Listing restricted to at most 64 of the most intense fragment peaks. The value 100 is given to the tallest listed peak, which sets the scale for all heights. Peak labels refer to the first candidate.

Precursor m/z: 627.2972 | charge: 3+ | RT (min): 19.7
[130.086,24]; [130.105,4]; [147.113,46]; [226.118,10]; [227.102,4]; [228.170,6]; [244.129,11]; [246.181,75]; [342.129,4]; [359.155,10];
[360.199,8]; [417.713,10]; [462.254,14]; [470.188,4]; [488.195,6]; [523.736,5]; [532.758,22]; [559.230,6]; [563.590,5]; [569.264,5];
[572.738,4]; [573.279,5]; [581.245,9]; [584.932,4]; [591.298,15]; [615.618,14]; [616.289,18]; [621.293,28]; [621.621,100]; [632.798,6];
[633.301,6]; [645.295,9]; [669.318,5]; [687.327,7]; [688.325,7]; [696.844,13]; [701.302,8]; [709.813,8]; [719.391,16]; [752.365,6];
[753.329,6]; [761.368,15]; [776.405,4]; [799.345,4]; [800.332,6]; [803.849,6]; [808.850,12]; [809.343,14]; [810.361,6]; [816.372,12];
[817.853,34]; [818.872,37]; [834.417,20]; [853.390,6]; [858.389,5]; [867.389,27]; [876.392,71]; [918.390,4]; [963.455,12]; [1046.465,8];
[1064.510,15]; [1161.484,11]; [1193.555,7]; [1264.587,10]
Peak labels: 147.113: y1, 246.181: y2, 462.254: y4, 591.298: y5, 719.391: y6, 360.199: y6^2, 834.417: y7, 417.713: y7^2, 963.455: y8, 1064.510: y9, 532.758: y9^2, 1193.555: y10, 1264.587: y11, 632.798: y11^2, 696.844: y12^2, 761.368: y13^2, 818.872: y14^2, 876.392: y15^2, 244.129: b2, 359.155: b3, 488.195: b4, 616.289: b5, 687.327: b6, 816.372: b7, 1046.465: b9, 523.736: b9^2, 1161.484: b10, 581.245: b10^2, 645.295: b11^2, 709.813: b12^2, 753.329: b13^2, 817.853: b14^2, 867.389: b15^2, 130.086: y1-NH3, 228.170: y2-H2O, 573.279: y5-H2O, 688.325: y12-NH3^2, 752.365: y13-H2O^2, 810.361: y14-NH3^2, 226.118: b2-H2O, 227.102: b2-NH3, 342.129: b3-NH3, 470.188: b4-H2O, 669.318: b6-H2O, 799.345: b7-NH3, 572.738: b10-NH3^2, 701.302: b12-NH3^2, 808.850: b14-H2O^2, 809.343: b14-NH3^2, 858.389: b15-H2O^2, 621.293: precursor-H2O^3, 621.621: precursor-NH3^3, 633.301: y11^2 M+1
Interpretation: KDDEKAETEDKESEVK (confidence 99%)
Elemental formula: C76H126N20O35 | Error: +0.2 ppm | Explained intensity: 93% | Cleavages seen: 15 of 15 | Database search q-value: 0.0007 | Residues the ladder does not order: none

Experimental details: The biological material was derived from Arabidopsis thaliana. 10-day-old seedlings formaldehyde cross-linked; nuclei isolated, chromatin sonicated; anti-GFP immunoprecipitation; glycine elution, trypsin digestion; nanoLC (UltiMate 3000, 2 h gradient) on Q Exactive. The sample: material: seedling nuclei; time: 10 days old; genotype: DEK3-GFP wild type; treatment: GFP immunoprecipitation; extract: anti-GFP pull-down of cross-linked nuclear extract. Digestion of the proteins employed trypsin. Instrument: Q Exactive; fragmentation: HCD.